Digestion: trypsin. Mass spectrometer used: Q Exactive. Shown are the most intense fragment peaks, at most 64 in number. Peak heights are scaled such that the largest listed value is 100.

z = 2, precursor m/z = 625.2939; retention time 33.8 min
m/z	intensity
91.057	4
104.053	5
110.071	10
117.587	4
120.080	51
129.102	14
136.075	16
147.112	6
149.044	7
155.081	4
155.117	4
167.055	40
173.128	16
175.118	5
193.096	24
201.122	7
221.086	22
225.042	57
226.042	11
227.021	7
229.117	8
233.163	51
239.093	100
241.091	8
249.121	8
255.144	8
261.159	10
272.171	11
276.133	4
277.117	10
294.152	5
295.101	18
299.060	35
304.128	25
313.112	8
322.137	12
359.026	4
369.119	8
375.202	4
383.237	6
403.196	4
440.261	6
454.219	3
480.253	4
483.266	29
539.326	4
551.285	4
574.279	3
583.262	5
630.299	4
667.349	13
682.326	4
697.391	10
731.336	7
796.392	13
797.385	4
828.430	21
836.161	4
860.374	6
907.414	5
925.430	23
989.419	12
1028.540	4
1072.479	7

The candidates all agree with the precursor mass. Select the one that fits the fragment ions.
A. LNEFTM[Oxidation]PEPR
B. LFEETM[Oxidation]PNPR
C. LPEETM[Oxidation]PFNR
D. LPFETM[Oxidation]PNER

Answer: B (LFEETM[Oxidation]PNPR).

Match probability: 0.99
Labelled peaks:
104.053 → imm. M
120.080 → imm. F
175.118 → y1
233.163 → a2
255.144 → y2-NH3
261.159 → b2
272.171 → y2
483.266 → y4
630.299 → y5
667.349 → y6-CH4SO
731.336 → y6
796.392 → y7-CH4SO
925.430 → y8-CH4SO
989.419 → y8
Looks chimeric with: GYTVMASVGHVK (2+, m/z 624.82): y1 147.112, b3 322.137, y3 383.237, y4 440.261, y5 539.326, y7 697.391, y8 828.430